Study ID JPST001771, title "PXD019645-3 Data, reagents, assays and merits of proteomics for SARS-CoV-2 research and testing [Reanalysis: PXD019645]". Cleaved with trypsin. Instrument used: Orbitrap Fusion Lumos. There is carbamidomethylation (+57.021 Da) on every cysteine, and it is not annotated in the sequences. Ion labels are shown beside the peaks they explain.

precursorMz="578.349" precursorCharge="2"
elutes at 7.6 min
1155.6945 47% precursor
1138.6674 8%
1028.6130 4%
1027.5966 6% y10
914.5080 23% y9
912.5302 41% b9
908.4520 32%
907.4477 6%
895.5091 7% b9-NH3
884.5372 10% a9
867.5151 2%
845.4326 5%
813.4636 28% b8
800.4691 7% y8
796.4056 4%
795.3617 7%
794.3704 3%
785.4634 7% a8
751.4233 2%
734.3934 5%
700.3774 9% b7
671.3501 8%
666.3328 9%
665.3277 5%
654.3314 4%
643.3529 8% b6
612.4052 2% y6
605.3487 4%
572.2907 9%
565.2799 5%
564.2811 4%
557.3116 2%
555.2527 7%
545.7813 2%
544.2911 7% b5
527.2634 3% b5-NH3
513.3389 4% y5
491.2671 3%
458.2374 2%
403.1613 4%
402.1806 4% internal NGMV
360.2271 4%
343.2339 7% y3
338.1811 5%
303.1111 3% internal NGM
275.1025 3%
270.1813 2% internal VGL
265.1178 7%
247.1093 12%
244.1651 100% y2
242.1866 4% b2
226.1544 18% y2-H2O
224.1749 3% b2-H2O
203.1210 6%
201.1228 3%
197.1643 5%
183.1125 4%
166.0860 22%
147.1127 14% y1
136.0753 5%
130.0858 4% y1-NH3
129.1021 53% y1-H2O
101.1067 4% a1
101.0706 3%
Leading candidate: KINGMVGLVPK (confident)
Modified residues: none
Calculated mass: 1154.6846 Da
Share of listed intensity explained: 65%
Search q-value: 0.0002
Precursor neutral mass: 1154.683 Da
Residues the ladder does not order: G4-M5